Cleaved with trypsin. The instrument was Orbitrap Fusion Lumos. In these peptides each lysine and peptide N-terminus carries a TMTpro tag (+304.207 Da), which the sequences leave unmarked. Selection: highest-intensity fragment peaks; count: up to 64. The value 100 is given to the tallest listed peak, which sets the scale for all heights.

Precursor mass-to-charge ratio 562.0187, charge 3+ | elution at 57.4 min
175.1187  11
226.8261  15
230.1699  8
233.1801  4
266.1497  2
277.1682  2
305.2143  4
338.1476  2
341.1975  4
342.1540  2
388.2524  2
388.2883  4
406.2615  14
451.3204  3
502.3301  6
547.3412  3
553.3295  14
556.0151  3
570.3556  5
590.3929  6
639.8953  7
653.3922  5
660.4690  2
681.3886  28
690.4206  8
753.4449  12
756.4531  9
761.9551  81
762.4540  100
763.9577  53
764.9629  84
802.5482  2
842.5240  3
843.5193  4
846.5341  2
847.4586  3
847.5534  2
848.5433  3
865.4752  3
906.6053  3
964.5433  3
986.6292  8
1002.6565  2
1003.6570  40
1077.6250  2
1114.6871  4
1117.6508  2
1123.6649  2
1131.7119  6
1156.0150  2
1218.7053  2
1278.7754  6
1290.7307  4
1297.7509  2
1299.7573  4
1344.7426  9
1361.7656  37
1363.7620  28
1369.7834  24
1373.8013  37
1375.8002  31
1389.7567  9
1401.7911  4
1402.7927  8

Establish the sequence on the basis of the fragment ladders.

Precursor m/z 562.0187, charge 3+, neutral mass 1683.034 Da.

From the C-terminus, the y series, with water plus one proton (19.018) as its origin:
y1 175.1187: +156.1009 = R
y? 906.6053: +731.4866 = a gap that this step does not resolve
y? 1003.6570: +97.0517 = P
y? 1131.7119: +128.0549 = Q
y? 1278.7754: +147.0635 = F
Spacing between the final y ion and MH+: 405.27 = T with the terminal +304.21

The b ladder begins at 1.007 (a proton) and is read from the N-terminus:
b1 406.2615: +405.2542 = T with the terminal +304.21
b2 553.3295: +147.0680 = F
b3 681.3886: +128.0591 = Q
b5 865.4752: +184.0866 = a mass that would fit P + S
b6 964.5433: +99.0681 = V
b7 1077.6250: +113.0817 = L/I
Last b -> MH+ - H2O (whole peptide): 588.41 = a mass that would fit K(+304.21) + R

Given the precursor mass, the b ion at 865.4752 and the y ion at 906.6053 break bonds that are 87.03 apart: S
Given the precursor mass, the b ion at 1077.6250 and the y ion at 175.1187 break bonds that are 432.31 apart: K(+304.21)

The matched peptide reads TFQPSVLKR and has a calculated mass of 1683.033 Da. The masses do not tell L from I, so that choice is not read from the ladders.

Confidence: secure, 99%
Ion assignments:
175.1187 → y1
305.2143 → tag ion
406.2615 → b1
502.3301 → y6^2
553.3295 → b2
556.0151 → parent-H2O^3
590.3929 → y2-NH3
639.8953 → y8^2
653.3922 → a3
681.3886 → b3
802.5482 → y4-NH3
842.5240 → parent^2
847.4586 → b5-H2O
865.4752 → b5
906.6053 → y5
964.5433 → b6
986.6292 → y6-NH3
1003.6570 → y6
1077.6250 → b7
1114.6871 → y7-NH3
1131.7119 → y7
1278.7754 → y8